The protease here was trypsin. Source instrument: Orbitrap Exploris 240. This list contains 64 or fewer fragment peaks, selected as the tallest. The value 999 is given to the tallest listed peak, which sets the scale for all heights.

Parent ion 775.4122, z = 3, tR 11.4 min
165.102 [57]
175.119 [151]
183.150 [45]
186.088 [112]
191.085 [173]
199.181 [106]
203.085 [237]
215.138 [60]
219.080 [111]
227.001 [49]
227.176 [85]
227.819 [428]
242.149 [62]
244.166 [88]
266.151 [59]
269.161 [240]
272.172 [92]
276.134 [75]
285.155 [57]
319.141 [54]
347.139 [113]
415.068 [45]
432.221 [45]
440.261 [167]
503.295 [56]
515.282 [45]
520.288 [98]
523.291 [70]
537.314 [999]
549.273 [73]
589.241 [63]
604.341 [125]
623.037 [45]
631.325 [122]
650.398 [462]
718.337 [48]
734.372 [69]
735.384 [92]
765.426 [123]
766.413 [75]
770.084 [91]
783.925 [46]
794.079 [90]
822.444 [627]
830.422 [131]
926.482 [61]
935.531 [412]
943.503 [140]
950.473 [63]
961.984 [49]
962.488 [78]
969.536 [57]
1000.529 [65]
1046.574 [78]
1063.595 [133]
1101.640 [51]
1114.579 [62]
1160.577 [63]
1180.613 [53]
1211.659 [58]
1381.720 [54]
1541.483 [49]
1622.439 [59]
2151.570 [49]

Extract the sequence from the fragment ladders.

The precursor's neutral mass is 2323.215 Da, given m/z 775.4122 and charge 3+.

The y ladder begins at 19.018 (water plus a proton) and is read from the C-terminus:
y1 175.119: +156.101 = R
y2 272.172: +97.053 = P
y4 440.261: +168.089 = tentatively A + P, order unknown
y5 537.314: +97.053 = P
y6 650.398: +113.084 = L/I
y7 765.426: +115.028 = D
y8 822.444: +57.018 = G
y9 935.531: +113.087 = L/I
y10 1063.595: +128.064 = Q
y? 1381.720: +318.125 = a gap of unknown composition
MH+ minus the last y ion: 942.50 = a gap of unknown composition

b ions read from the N-terminal end; the starting point is a proton (1.007):
b2 219.080: +218.073 = tentatively A + M(+15.99), or M + S, order unknown
b3 347.139: +128.059 = Q
b5 589.241: +242.102 = tentatively N + Q, order unknown
b7 830.422: +241.181 = tentatively K + L/I, order unknown
b8 943.503: +113.081 = L/I
b9 1000.529: +57.026 = G
b10 1114.579: +114.050 = N

b 1114.579 plus y 1063.595 differs from the neutral mass plus two protons by 147.06 = F

That gives (218.073 Da)Q(242.102 Da)(241.181 Da)LGNFQLGDLP(168.089 Da)PR; these steps do not settle the rest. Leu and Ile weigh the same, so both are written L.

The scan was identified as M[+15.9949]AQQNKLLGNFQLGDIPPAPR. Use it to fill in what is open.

218.073 Da is M[+15.9949]A, whose residues add up to 218.073.
242.102 Da is QN, whose residues add up to 242.102.
241.181 Da is KL, whose residues add up to 241.179.
168.089 Da is PA, whose residues add up to 168.090.
Peptide mass: 2323.211 Da (calculated).

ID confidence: high, 99%
Fragment annotation:
ion	m/z
y1	175.119
y2	272.172
y4	440.261
y5	537.314
y5++	269.161
y6	650.398
y7	765.426
y8	822.444
y9	935.531
y10	1063.595
y13	1381.720
b2	219.080
b3	347.139
b5	589.241
b7	830.422
b8	943.503
b9	1000.529
b10	1114.579
b11++	631.325
y5-NH3	520.288
y10-NH3	1046.574
y10-H2O++	523.291
b8-NH3	926.482
b10-NH3++	549.273
a2	191.085
a3	319.141
int(LL-CO)	199.181
int(LL)	227.176
int(QL)	242.149
int(PPA)	266.151
int(FQ)	276.134
int(LGN)	285.155
int(LGNF)	432.221